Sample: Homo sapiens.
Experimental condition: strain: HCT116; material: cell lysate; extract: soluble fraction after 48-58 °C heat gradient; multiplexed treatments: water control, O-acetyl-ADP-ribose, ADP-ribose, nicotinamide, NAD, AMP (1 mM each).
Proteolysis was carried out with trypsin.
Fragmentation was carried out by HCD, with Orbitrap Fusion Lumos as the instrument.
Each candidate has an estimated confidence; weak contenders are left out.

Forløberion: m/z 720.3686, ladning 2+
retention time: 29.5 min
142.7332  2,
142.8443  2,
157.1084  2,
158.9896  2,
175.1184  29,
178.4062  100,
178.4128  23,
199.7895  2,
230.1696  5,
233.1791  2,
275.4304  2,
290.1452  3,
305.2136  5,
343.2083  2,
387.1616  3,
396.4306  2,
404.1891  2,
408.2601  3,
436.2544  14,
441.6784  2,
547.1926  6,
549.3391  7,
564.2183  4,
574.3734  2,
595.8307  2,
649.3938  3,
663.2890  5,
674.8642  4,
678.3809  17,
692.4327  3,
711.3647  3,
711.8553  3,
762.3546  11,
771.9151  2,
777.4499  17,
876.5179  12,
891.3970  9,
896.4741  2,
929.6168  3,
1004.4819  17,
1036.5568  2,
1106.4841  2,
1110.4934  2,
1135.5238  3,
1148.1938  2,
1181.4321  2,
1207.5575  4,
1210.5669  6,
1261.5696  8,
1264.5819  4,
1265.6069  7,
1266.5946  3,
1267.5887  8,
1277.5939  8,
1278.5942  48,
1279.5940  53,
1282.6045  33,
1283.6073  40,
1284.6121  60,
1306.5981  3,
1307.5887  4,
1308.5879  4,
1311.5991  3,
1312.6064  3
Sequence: [+304.2071]-MIEVVC[+57.0215]NDR (99%)
PTMs: a TMTpro tag on the N-terminus and carbamidomethylation on C6
Elemental formula: C53[13C]7H103N15[15N]2O19S2
Calculated monoisotopic mass: 1438.7233 Da
Precursor error: -0.5 ppm
Explained intensity: 28%
Backbone bonds with an ion: 8 of 8
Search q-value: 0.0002
Protein: Ubiquitin-like protein 5 (UBL5, Q9BZL1)
Protein positions: 1-9
Organism: Homo sapiens
Fragment matches: {"y1-H2O": 157.1084, "y1": 175.1184, "y2": 290.1452, "cleaved tag": 305.2136, "y3-NH3": 387.1616, "y3": 404.1891, "a1": 408.2601, "b1": 436.2544, "y4-NH3": 547.1926, "b2": 549.3391, "y4": 564.2183, "y5": 663.2890, "b3": 678.3809, "prec-H2O²⁺": 711.3647, "prec-NH3²⁺": 711.8553, "y6": 762.3546, "b4": 777.4499, "b5": 876.5179, "y7": 891.3970, "y8": 1004.4819, "b6": 1036.5568, "b8": 1265.6069}